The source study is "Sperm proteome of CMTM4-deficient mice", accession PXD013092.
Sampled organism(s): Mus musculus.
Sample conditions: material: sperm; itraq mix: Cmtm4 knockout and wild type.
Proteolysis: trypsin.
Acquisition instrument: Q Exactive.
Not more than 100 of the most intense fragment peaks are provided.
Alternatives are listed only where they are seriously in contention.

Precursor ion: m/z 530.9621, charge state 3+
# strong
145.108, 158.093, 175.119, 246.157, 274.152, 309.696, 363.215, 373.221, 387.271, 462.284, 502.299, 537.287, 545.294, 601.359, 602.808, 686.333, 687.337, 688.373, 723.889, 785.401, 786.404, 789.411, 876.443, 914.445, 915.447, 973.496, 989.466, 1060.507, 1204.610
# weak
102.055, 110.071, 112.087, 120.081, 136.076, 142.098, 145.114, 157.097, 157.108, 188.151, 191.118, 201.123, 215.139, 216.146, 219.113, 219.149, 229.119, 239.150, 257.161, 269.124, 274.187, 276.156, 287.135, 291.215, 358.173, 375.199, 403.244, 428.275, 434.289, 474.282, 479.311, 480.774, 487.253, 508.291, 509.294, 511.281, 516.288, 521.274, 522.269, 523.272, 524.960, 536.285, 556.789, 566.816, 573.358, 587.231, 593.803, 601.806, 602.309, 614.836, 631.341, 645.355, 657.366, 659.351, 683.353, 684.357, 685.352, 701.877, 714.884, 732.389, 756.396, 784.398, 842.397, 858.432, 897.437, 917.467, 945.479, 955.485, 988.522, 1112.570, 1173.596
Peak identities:
175.119,y1+ +R
274.187,y2+ +V
387.271,y3+ +I
502.299,y4+ +D
631.341,y5+ +E
732.389,y6+ +T
789.411,y7+ +G
876.443,y8+ +S
973.496,y9+ +P
487.253,y9++
614.836,y11++ +VR
688.373,y12++ +F
216.146,b1+ +[iTRAQ4plex]-A
363.215,b2+ +F
462.284,b3+ +V
309.696,b4++ +R
480.774,b8++
545.294,b9++ +E
1204.610,b10+ +D
602.808,b10++
659.351,b11++ +I
157.108,y1-H2O+
158.093,y1-NH3+
257.161,y2-NH3+
858.432,y8-H2O+
955.485,y9-H2O+
1112.570,y10-NH3+
556.789,y10-NH3++
601.359,b4-NH3+
536.285,b9-H2O++
593.803,b10-H2O++
188.151,a1+
434.289,a3+
524.960,prec-H2O+++
201.123,int. DI-CO
229.119,int. DI
403.244,int. FVR
587.231,int. PSGTED
102.055,immonium E
112.087,immonium R-NH3
120.081,immonium F
145.108,intact tag
Plausible peptides:
1. [iTRAQ4plex]-AFVRPSGTEDIVR	99%
Matched intensity: 52% | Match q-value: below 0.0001 | Precursor neutral mass: 1589.864 Da | Residues the ladder does not order: none